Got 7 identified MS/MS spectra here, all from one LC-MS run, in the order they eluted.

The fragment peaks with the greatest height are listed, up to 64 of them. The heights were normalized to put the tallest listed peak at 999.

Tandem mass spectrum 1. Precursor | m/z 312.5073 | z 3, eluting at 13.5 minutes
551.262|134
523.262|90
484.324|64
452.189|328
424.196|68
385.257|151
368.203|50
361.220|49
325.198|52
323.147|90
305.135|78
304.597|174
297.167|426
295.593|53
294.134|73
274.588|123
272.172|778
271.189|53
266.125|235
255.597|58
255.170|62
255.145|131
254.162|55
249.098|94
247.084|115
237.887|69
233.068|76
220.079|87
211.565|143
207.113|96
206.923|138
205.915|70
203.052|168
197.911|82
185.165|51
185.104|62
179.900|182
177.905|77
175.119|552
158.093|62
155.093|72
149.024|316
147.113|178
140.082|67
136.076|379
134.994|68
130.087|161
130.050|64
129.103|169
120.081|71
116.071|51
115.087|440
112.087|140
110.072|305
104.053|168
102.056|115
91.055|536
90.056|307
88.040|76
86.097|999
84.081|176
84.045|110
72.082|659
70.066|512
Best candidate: HQGEVLPR (confidence 99%)
Marked peaks:
* 175.119 = y1+
* 272.172 = y2+
* 385.257 = y3+
* 484.324 = y4+
* 266.125 = b2+
* 323.147 = b3+
* 452.189 = b4+
* 551.262 = b5+
* 158.093 = y1-NH3+
* 254.162 = y2-H2O+
* 255.145 = y2-NH3+
* 249.098 = b2-NH3+
* 305.135 = b3-H2O+
* 424.196 = a4+
* 523.262 = a5+
* 70.066 = imm(P)
* 72.082 = imm(V)
* 84.045 = imm(E-H2O)
* 86.097 = imm(L/I)
* 102.056 = imm(E)
* 110.072 = imm(H)
* 112.087 = imm(R-NH3)

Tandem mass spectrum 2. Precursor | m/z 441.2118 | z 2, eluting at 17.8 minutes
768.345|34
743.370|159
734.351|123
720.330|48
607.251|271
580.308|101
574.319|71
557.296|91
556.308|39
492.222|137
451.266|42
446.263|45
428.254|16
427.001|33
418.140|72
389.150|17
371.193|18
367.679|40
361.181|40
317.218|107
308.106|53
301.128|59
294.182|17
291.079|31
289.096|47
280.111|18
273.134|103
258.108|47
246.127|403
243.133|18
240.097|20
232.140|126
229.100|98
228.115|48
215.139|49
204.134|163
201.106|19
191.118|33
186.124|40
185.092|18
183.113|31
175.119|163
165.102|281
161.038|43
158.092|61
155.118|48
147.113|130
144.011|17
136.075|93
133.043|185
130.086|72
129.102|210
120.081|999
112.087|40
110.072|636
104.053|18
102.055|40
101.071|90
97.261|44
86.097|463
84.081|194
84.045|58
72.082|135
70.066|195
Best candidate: FC(cam)QELGK (confidence 99%)
Marked peaks:
* 147.113 = y1+
* 204.134 = y2+
* 317.218 = y3+
* 446.263 = y4+
* 574.319 = y5+
* 734.351 = y6+
* 367.679 = y6++
* 308.106 = b2+
* 129.102 = y1-H2O+
* 130.086 = y1-NH3+
* 186.124 = y2-H2O+
* 428.254 = y4-H2O+
* 556.308 = y5-H2O+
* 557.296 = y5-NH3+
* 280.111 = a2+
* 371.193 = QEL internal
* 418.140 = C(cam)QE internal
* 84.045 = imm(E-H2O)
* 84.081 = imm(K-NH3)
* 86.097 = imm(L/I)
* 101.071 = imm(Q)
* 102.055 = imm(E)
* 120.081 = imm(F)
* 133.043 = imm(C(cam))
Another precursor seems to contribute: C(cam)LDMEGR (2+), giving y1+ 175.119, y2+ 232.140, y3+ 361.181, b3+ 389.150, y4+ 492.222, y5+ 607.251, y6+ 720.330

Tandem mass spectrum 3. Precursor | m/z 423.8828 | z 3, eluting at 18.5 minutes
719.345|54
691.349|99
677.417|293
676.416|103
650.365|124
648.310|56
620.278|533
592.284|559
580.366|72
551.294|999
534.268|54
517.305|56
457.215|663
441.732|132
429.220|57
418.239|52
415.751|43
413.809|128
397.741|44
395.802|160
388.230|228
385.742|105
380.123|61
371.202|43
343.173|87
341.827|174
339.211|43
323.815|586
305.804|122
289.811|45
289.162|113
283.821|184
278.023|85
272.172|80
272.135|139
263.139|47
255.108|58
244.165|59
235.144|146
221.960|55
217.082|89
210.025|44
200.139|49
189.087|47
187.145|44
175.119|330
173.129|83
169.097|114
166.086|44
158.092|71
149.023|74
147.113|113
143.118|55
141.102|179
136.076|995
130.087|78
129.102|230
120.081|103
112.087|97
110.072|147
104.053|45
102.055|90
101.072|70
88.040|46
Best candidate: RGENYVYVNR (confidence 99%)
Marked peaks:
* 175.119 = y1+
* 289.162 = y2+
* 388.230 = y3+
* 551.294 = y4+
* 650.365 = y5+
* 343.173 = b3+
* 457.215 = b4+
* 620.278 = b5+
* 719.345 = b6+
* 158.092 = y1-NH3+
* 272.135 = y2-NH3+
* 371.202 = y3-NH3+
* 534.268 = y4-NH3+
* 429.220 = a4+
* 592.284 = a5+
* 691.349 = a6+
* 235.144 = YV-CO internal
* 263.139 = YV internal
* 102.055 = imm(E)
* 112.087 = imm(R-NH3)
* 136.076 = imm(Y)

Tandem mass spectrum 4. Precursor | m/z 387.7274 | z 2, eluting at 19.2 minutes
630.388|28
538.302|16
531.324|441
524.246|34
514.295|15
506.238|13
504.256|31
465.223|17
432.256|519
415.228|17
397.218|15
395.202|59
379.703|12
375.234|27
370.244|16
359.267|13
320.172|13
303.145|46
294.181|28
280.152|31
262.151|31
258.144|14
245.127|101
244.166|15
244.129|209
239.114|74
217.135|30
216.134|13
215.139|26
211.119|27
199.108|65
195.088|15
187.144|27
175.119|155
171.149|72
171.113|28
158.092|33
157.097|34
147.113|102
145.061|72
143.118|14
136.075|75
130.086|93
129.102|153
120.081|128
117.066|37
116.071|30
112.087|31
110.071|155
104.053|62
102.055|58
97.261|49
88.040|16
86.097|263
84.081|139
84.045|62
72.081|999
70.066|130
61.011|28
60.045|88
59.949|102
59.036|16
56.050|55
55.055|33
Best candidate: SGVVGLSR (confidence 99%)
Marked peaks:
* 175.119 = y1+
* 262.151 = y2+
* 375.234 = y3+
* 432.256 = y4+
* 531.324 = y5+
* 630.388 = y6+
* 145.061 = b2+
* 244.129 = b3+
* 158.092 = y1-NH3+
* 245.127 = y2-NH3+
* 415.228 = y4-NH3+
* 514.295 = y5-NH3+
* 60.045 = a1+
* 117.066 = a2+
* 216.134 = a3+
* 129.102 = GV-CO internal
* 143.118 = GL-CO internal
* 157.097 = GV internal
* 171.113 = GL internal
* 258.144 = GLS internal
* 72.081 = imm(V)
* 86.097 = imm(L/I)
* 112.087 = imm(R-NH3)

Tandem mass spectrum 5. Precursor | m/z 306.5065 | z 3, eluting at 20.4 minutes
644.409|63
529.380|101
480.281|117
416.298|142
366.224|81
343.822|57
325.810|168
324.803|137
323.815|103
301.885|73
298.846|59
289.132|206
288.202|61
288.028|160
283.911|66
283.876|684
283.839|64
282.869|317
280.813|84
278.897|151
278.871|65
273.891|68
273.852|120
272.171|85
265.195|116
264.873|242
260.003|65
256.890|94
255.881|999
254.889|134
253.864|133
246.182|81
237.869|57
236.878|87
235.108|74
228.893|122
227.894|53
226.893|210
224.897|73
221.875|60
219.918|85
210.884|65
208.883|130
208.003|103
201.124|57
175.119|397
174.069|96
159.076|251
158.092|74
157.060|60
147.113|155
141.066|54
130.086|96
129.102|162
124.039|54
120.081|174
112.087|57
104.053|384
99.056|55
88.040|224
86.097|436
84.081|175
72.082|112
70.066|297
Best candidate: DASDLLRK (confidence 99%)
Marked peaks:
* 147.113 = y1+
* 416.298 = y3+
* 529.380 = y4+
* 265.195 = y4++
* 644.409 = y5+
* 366.224 = y6++
* 129.102 = y1-H2O+
* 130.086 = y1-NH3+
* 88.040 = a1+
* 159.076 = a2+
* 84.081 = imm(K-NH3)
* 86.097 = imm(L/I)
* 112.087 = imm(R-NH3)

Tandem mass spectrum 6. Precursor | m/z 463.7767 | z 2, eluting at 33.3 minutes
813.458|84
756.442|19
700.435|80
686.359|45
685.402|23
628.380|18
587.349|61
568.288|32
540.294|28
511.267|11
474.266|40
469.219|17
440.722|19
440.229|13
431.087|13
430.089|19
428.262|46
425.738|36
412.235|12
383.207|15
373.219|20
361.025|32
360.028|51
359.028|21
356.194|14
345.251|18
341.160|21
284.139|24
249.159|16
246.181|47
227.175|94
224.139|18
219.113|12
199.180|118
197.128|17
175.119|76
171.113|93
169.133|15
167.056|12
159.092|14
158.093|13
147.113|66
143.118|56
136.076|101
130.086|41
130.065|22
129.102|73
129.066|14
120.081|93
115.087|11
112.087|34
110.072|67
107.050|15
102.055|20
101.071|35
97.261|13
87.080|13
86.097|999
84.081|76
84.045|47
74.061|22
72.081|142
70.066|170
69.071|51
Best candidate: IGAGPWVVK (confidence 99%)
Marked peaks:
* 147.113 = y1+
* 246.181 = y2+
* 345.251 = y3+
* 628.380 = y5+
* 685.402 = y6+
* 756.442 = y7+
* 813.458 = y8+
* 171.113 = b2+
* 129.102 = y1-H2O+
* 130.086 = y1-NH3+
* 224.139 = b3-H2O+
* 143.118 = a2+
* 101.071 = GA-CO internal
* 129.066 = GA internal
* 284.139 = PW internal
* 341.160 = GPW internal
* 383.207 = PWV internal
* 440.229 = GPWV internal
* 70.066 = imm(P)
* 72.081 = imm(V)
* 84.081 = imm(K-NH3)
* 86.097 = imm(L/I)
* 159.092 = imm(W)

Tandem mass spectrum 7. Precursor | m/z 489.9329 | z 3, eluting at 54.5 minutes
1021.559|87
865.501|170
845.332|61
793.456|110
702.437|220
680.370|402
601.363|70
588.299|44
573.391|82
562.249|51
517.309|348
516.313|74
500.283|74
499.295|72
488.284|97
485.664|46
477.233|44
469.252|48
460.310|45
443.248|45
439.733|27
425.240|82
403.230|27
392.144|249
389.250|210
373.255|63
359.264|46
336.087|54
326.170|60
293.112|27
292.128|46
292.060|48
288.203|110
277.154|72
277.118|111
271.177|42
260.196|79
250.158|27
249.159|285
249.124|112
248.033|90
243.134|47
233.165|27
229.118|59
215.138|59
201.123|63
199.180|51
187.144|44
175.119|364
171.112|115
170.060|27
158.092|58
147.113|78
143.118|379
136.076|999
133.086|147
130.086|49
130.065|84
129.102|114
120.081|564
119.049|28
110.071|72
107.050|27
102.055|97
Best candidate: AVFEDLLYQTIR (confidence 99%)
Marked peaks:
* 175.119 = y1+
* 288.203 = y2+
* 389.250 = y3+
* 517.309 = y4+
* 680.370 = y5+
* 793.456 = y6+
* 1021.559 = y8+
* 171.112 = b2+
* 562.249 = b5+
* 158.092 = y1-NH3+
* 271.177 = y2-NH3+
* 499.295 = y4-H2O+
* 500.283 = y4-NH3+
* 143.118 = a2+
* 187.144 = TI-CO internal
* 201.123 = DL-CO internal
* 215.138 = TI internal
* 229.118 = DL internal
* 249.124 = FE-CO internal
* 249.159 = LY-CO internal
* 277.118 = FE internal
* 277.154 = LY internal
* 292.128 = YQ internal
* 392.144 = FED internal
* 102.055 = imm(E)
* 120.081 = imm(F)
* 136.076 = imm(Y)

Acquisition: Proteolytic enzyme: trypsin. Fragmentation type: HCD.